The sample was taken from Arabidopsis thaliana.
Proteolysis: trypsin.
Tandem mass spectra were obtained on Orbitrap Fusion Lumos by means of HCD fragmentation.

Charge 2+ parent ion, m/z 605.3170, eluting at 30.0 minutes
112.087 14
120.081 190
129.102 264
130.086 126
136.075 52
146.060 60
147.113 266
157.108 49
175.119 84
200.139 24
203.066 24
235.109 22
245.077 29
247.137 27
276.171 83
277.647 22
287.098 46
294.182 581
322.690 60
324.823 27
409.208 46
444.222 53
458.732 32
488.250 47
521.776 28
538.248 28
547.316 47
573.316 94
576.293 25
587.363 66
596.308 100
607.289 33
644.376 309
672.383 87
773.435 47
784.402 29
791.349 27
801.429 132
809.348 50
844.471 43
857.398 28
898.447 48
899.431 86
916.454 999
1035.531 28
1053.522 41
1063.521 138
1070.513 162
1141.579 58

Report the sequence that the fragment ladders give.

The uncharged mass of the precursor at m/z 605.3170 (2+) is 1208.619 Da.

y ladder, read from the C-terminal end, beginning with water plus a proton (19.018):
y1 147.113: +128.095 = K
y2 294.182: +147.069 = F
y3 409.208: +115.026 = D
y4 538.248: +129.040 = E
y 1053.522: +515.274 = a gap, left open
Last y ion to whole peptide (MH+): 156.10 = R

The b ladder begins at 1.007 (a proton) and is read from the N-terminus:
b 573.316: +572.309 = a gap, left open
b 672.383: +99.067 = V
b 801.429: +129.046 = E
b 916.454: +115.025 = D
b 1063.521: +147.067 = F
How far from the last b ion to MH+ minus water? 128.10 = K

Across the two ladders, b 573.316 to the complement of y 1053.522: 416.20 = a gap, left open

Putting the steps together: R[gap 416.20]VEDFK. This is not a full sequence.

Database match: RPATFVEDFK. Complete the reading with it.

The gap of 416.20 is PATF, calculated 416.206.
Whole peptide: calculated 1208.619 Da, measured 1208.619.

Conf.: almost certain, 99%
Fragment assignments: y1+ at 147.113, y2+ at 294.182, y3+ at 409.208, y4+ at 538.248, y9+ at 1053.522, b5+ at 573.316, b6+ at 672.383, b7+ at 801.429, b8+ at 916.454, b8++ at 458.732, b9+ at 1063.521, y1-H2O+ at 129.102, y1-NH3+ at 130.086, y2-H2O+ at 276.171, y9-H2O+ at 1035.531, b8-H2O+ at 898.447, b8-NH3+ at 899.431, a7+ at 773.435, precursor-H2O++ at 596.308, internal ED at 245.077, immonium R-NH3 at 112.087, immonium F at 120.081